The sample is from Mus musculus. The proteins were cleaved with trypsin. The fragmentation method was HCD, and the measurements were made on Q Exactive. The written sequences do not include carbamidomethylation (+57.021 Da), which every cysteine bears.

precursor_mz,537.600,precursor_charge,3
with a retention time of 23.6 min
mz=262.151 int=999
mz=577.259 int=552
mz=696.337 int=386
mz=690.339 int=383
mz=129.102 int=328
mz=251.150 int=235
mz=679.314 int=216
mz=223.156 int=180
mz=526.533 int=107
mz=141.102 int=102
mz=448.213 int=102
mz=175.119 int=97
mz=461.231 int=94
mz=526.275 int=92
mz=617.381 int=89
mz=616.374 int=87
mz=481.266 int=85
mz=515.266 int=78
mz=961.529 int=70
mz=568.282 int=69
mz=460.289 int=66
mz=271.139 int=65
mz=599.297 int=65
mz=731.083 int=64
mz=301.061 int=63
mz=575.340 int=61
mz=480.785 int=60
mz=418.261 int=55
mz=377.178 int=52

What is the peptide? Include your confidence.
1. HLEGGGQK(gg)IEADSR, 99%

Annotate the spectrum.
[(175.119, "y(1)"), (262.151, "y(2)"), (377.178, "y(3)"), (448.213, "y(4)"), (577.259, "y(5)"), (690.339, "y(6)"), (251.150, "b(2)"), (679.314, "b(7)"), (461.231, "b(8)²⁺"), (223.156, "a(2)")]

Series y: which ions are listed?
y1, y2, y3, y4, y5 and y6.

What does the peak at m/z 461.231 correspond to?
The signal at m/z 461.231 is annotated b(8)²⁺: the first 8 residues (HLEGGGQK), charge 2+.

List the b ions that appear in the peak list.
b2, b7 and b8.